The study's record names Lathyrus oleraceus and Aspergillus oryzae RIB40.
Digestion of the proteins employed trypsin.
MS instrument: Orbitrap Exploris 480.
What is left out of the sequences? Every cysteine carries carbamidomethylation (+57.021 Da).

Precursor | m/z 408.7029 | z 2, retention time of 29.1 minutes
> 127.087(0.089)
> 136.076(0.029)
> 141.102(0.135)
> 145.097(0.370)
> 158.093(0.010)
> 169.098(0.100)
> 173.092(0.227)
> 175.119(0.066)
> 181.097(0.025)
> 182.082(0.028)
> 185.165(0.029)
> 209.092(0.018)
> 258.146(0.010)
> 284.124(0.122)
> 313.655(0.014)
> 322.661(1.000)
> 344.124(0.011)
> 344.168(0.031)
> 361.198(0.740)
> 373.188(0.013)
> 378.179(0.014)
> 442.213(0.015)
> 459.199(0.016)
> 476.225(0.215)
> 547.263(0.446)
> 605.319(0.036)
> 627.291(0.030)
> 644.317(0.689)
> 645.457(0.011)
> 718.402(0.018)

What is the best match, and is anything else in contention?
ATPADWR, 99%

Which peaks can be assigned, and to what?
internal PA-CO (141.102), a2 (145.097), y1-NH3 (158.093), internal PA (169.098), b2 (173.092), y1 (175.119), internal PAD (284.124), y5-H2O++ (313.655), y5++ (322.661), y2 (361.198), y6++ (373.188), y3-NH3 (459.199), y3 (476.225), y4 (547.263), y5-NH3 (627.291), y5 (644.317)

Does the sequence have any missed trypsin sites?
Zero.

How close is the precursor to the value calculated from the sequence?
The m/z calculates to 408.7036, so the error is -1.7 ppm.

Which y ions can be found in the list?
y1, y2, y3, y4, y5 and y6.